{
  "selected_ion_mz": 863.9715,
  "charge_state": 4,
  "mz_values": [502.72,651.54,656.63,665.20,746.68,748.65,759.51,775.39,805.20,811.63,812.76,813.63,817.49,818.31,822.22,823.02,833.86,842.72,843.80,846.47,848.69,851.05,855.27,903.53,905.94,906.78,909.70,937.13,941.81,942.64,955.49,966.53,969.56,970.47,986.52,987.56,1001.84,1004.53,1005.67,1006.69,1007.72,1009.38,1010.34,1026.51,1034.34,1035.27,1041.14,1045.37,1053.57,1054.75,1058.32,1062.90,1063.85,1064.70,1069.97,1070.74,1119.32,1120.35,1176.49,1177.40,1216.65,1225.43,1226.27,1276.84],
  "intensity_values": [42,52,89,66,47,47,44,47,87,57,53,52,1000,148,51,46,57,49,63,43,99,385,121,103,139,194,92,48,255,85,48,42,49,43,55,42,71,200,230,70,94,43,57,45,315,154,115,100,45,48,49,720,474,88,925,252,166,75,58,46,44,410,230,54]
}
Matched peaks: 955.49 y8, 1026.51 y9, 805.20 y14²⁺, 905.94 y16²⁺, 941.81 y17²⁺, 1005.67 y18²⁺, 1034.34 y19²⁺, 1062.90 y20²⁺, 1119.32 y21²⁺, 1225.43 y23²⁺, 817.49 y23³⁺, 851.05 y24³⁺, 1007.72 y28³⁺, 1069.97 y30³⁺, 775.39 b7, 903.53 b8, 1004.53 b9, 1216.65 b11, 986.52 b9-H2O
Best hit: VM[Oxidation]SVDKVQTPDLGGQATTLEVIQAIIEDIKPK 0.99
Modifications: oxidation on M2; Elemental formula: C151H258N38O51S; Monoisotopic mass: 3451.8484 Da; Precursor error: +2.5 ppm; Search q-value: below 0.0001; Observed mass: 3451.857 Da; Stretches of unproven order: V1-M2, S3-V4, D5-V7, P10-D11, L19-Q23, I25-K32

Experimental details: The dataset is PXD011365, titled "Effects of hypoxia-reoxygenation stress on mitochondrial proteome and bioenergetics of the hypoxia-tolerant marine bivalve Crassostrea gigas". The sample is from Magallana gigas. Recorded for this sample: material: gill mitochondria; extract: phosphoprotein-enriched mitochondrial proteins. The proteins underwent trypsin digestion. Low-resolution MS/MS; allow 0.5 m/z on fragment masses.